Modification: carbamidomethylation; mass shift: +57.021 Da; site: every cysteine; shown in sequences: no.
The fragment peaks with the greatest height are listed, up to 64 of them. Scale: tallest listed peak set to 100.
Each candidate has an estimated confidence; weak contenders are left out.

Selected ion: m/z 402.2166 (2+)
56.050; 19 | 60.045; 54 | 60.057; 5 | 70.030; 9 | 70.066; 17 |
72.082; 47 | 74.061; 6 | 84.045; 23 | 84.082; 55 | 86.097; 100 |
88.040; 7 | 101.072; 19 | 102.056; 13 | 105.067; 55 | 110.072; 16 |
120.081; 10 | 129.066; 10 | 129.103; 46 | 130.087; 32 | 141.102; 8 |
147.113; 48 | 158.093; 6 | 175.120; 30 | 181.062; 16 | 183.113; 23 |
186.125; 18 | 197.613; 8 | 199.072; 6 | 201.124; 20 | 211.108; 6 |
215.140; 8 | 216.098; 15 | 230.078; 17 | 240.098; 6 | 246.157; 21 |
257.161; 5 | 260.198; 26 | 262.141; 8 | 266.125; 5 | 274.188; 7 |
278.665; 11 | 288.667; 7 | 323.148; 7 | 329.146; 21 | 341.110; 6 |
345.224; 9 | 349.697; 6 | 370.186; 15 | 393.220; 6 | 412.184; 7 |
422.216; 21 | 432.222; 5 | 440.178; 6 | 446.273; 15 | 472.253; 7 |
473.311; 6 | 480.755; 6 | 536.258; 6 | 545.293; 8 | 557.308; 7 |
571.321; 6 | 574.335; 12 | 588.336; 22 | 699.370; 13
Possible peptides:
#1 SQDNVIK, confident, 98%
Formula: C33H58N10O13 | Calculated mass: 802.4185 Da | Precursor mass error: +0.2 ppm | Explained intensity: 50% | Backbone bonds with an ion: 4 of 6 | Protein's organism: Homo sapiens | Observed mass: 802.419 Da | Order not fixed by the main ion series: S1-Q2, N4-V5
Fragment assignments:
mz,ion
60.045,a1
72.082,immonium V
84.045,immonium Q-NH3
84.082,immonium K-NH3
86.097,immonium L/I
88.040,immonium D
101.072,immonium Q
129.103,y1-H2O
130.087,y1-NH3
147.113,y1
199.072,b2-NH3
216.098,b2
260.198,y2
329.146,DNV internal
349.697,y6-H2O 2+
473.311,y4
588.336,y5
699.370,y6-NH3

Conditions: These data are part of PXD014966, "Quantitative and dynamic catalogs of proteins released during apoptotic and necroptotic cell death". Source species: Homo sapiens. The study maps proteins released by human myeloid cells undergoing TNF-induced apoptosis or necroptosis using label-free proteomics in time-course experiments. These runs are total proteomes of cells treated with vehicle, a caspase inhibitor, or TNF plus a SMAC mimetic for 1 to 7 hours. Sample details: time: 7 h; method: label-free. The sample was digested using trypsin. Fragmented by HCD.